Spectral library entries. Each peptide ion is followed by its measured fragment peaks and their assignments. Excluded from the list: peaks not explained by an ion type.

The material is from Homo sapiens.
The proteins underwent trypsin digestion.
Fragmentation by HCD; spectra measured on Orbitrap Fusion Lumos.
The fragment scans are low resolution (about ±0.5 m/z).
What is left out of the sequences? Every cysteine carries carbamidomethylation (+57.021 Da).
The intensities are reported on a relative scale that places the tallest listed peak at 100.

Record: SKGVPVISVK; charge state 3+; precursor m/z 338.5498
129.10 / 70 (y1-H2O)
147.07 / 66 (y1)
216.11 / 11 (b2)
235.16 / 15 (b5++)
246.18 / 35 (y2)
333.18 / 75 (y3)
372.24 / 100 (b4)
373.21 / 13 (b4 13C)
446.34 / 78 (y4)
447.27 / 14 (y4 13C)
469.26 / 48 (b5)
470.34 / 8 (b5 13C)
545.38 / 17 (y5)
568.40 / 20 (b6)
569.32 / 6 (b6 13C)
642.47 / 4 (y6)
Estimated confidence: near certain

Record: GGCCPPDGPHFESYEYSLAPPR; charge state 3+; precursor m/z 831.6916
136.07 / 2 (Y immonium)
247.07 / 3 (a3)
275.09 / 14 (b3)
369.24 / 12 (y3)
370.25 / 2 (y3 13C)
407.16 / 2 (a4)
435.15 / 4 (b4)
436.21 / 2 (b4 13C)
440.34 / 7 (y4)
553.42 / 4 (y5)
640.48 / 6 (y6)
641.53 / 3 (y6 13C)
803.46 / 6 (y7)
804.46 / 2 (y7 13C)
875.46 / 4 (y15++)
932.50 / 3 (y8)
981.46 / 10 (y17++)
1020.97 / 2 (y18-H2O++)
1030.46 / 100 (y18++)
1110.49 / 17 (y19++)
Estimated confidence: near certain